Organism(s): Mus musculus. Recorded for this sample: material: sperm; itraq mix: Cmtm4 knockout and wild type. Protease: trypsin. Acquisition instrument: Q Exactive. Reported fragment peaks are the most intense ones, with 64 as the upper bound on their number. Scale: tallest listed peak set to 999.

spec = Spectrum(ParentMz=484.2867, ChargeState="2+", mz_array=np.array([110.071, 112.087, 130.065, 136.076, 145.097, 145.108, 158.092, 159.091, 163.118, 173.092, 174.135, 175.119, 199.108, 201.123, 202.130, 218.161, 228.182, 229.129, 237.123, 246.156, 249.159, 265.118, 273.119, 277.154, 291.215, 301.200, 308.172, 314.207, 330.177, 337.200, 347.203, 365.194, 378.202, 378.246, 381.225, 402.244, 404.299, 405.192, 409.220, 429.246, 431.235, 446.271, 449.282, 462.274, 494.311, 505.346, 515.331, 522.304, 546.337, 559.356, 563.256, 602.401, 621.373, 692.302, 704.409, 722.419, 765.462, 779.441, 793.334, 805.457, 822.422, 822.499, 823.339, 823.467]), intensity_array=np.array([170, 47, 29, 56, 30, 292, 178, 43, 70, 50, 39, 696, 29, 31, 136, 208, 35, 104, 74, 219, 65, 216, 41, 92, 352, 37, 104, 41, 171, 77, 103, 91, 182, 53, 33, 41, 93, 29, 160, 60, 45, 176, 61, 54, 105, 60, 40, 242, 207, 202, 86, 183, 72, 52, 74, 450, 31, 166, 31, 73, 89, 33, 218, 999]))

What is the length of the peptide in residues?
Peptide length = 7 residues.

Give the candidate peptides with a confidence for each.
* (itraq4)-TYLVTAR [99%]

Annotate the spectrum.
[(175.119, "y1"), (722.419, "b5"), (145.108, "tag ion"), (522.304, "b3"), (246.156, "b1"), (218.161, "a1"), (559.356, "y5"), (158.092, "y1-NH3"), (446.271, "y4"), (330.177, "y3-NH3"), (409.220, "b2"), (494.311, "a3"), (229.129, "y2-NH3"), (347.203, "y3"), (704.409, "b5-H2O"), (621.373, "b4"), (429.246, "y4-NH3"), (136.076, "imm(Y)"), (112.087, "imm(R-NH3)"), (314.207, "int(LVT)"), (381.225, "a2")]